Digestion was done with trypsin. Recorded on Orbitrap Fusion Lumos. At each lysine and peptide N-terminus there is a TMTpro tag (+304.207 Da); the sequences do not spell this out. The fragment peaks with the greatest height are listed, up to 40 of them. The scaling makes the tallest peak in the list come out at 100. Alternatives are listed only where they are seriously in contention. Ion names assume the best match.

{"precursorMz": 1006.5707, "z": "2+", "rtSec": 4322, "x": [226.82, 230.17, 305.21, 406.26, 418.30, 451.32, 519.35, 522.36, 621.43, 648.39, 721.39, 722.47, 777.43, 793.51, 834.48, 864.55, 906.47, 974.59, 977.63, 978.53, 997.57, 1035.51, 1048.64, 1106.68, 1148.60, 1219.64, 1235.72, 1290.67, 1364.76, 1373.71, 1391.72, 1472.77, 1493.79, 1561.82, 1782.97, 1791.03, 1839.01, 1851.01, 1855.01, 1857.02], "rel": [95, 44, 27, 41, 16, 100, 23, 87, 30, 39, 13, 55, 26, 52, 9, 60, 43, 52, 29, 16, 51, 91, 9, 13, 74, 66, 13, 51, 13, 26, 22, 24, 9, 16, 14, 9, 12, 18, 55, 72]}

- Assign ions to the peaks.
  cleaved tag (305.21) | b1 (406.26) | y1 (451.32) | b2 (519.35) | y2 (522.36) | y3 (621.43) | b3 (648.39) | y4 (722.47) | b4 (777.43) | y5 (793.51) | y6 (864.55) | b5 (906.47) | y7 (977.63) | p-H2O(2+) (997.57) | b6 (1035.51) | y8 (1106.68) | b7 (1148.60) | b8 (1219.64) | y9 (1235.72) | b9 (1290.67) | y10 (1364.76) | b10-H2O (1373.71) | b10 (1391.72) | b11-H2O (1472.77) | y11 (1493.79) | b12 (1561.82)

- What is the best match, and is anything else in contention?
  TLEEEEIAATVAK (prob. 99%)